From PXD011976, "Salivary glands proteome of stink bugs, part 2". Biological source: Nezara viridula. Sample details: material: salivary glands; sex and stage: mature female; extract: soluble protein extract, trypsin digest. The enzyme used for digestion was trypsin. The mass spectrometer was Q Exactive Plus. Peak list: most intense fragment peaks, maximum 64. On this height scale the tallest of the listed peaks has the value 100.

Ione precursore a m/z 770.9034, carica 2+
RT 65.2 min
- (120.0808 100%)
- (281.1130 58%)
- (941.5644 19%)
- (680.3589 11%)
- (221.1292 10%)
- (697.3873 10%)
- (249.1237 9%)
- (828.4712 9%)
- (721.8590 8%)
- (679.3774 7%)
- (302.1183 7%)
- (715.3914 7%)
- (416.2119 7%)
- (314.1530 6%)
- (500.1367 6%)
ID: LTNSLSVILMSTFD
Estimated probability: 90%
Calculated monoisotopic mass: 1539.7854 Da; Matched intensity: 84%; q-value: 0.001; Precursor neutral mass: 1539.792 Da
Explained peaks:
- (120.0808 100%) imm F
- (281.1130 58%) y2
- (941.5644 19%) b9
- (680.3589 11%) ?
- (221.1292 10%) internal TF-CO
- (697.3873 10%) b7-H2O
- (249.1237 9%) internal TF
- (828.4712 9%) b8
- (721.8590 8%) ?
- (679.3774 7%) ?
- (302.1183 7%) ?
- (715.3914 7%) b7
- (416.2119 7%) b4
- (314.1530 6%) ?
- (500.1367 6%) ?